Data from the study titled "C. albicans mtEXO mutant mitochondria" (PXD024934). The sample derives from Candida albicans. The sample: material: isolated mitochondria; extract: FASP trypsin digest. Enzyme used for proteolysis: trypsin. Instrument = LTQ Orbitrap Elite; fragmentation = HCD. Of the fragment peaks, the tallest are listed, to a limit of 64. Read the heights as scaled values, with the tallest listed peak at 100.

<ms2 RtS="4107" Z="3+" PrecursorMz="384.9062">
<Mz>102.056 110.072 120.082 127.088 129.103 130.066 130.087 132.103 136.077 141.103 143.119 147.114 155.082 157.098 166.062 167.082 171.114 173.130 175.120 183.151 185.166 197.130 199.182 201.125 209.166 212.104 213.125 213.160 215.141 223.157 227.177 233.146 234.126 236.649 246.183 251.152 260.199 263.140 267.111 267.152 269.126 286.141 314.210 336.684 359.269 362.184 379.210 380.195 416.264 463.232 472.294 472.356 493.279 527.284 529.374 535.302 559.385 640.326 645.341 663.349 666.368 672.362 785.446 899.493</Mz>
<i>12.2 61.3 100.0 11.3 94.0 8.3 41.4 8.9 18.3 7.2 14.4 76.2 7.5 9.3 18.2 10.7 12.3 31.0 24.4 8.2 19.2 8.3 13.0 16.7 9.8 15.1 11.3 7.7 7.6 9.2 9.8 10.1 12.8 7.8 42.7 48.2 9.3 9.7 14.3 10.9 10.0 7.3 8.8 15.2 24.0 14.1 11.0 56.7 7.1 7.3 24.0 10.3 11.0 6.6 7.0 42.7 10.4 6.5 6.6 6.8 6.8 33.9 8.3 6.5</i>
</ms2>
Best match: IHELTSLIVK
Confidence: 99%
Next best: none found
Mods: none
Formula: C53H93N13O15
Monoisotopic mass: 1151.6914 Da
Precursor mass error: +4.6 ppm
Bonds covered: 8 of 9
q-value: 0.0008
Residues the ladder does not order: I1-H2
Ion assignments: 147.11 y1; 246.18 y2; 359.27 y3; 472.36 y4; 559.39 y5; 251.15 b2; 380.20 b3; 493.28 b4; 129.10 y1-H2O; 130.09 y1-NH3; 362.18 b3-H2O; 663.35 b6-H2O; 223.16 a2; 314.21 internal SLI; 102.06 E immonium; 110.07 H immonium